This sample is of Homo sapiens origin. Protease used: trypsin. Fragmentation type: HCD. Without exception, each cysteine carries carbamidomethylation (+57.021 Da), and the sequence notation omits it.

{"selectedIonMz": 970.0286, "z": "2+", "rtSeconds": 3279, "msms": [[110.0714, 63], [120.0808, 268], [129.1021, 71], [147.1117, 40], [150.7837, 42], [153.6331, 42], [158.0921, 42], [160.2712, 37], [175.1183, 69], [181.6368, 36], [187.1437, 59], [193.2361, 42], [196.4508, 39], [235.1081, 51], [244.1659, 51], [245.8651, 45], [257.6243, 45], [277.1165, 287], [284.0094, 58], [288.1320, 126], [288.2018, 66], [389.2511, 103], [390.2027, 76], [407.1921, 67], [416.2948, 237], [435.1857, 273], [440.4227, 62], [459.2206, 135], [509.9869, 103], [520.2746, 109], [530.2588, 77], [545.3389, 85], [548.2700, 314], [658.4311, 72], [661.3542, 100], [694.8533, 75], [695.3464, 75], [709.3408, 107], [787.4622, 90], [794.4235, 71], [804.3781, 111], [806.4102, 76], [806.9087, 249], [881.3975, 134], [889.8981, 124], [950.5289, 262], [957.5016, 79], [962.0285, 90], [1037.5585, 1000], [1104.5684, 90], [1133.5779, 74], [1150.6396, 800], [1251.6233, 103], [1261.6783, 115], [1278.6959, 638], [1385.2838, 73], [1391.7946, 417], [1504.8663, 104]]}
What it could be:
  ASFELLQLSYEIELRK, 0.99
Formula: C89H143N21O27 | Precursor error: -1.8 ppm | Intensity explained: 68% | Protein: HAUS augmin-like complex subunit 3 (HAUS3, Q68CZ6) | Taxon: Homo sapiens | Measured neutral mass: 1938.043 Da | Order taken from the database: A1-E4, L14-R15
Explained peaks: 147.1117 = y1 +K, 416.2948 = y3 +LR, 545.3389 = y4 +E, 658.4311 = y5 +I, 787.4622 = y6 +E, 950.5289 = y7 +Y, 1037.5585 = y8 +S, 1150.6396 = y9 +L, 1278.6959 = y10 +Q, 1391.7946 = y11 +L, 1504.8663 = y12 +L, 435.1857 = b4, 548.2700 = b5 +L, 661.3542 = b6 +L, 129.1021 = y1-H2O, 1261.6783 = y10-NH3, 288.1320 = b3-H2O, 530.2588 = b5-H2O, 407.1921 = a4, 520.2746 = a5, 235.1081 = int SF, 277.1165 = int FE, 390.2027 = int FEL, 120.0808 = immonium F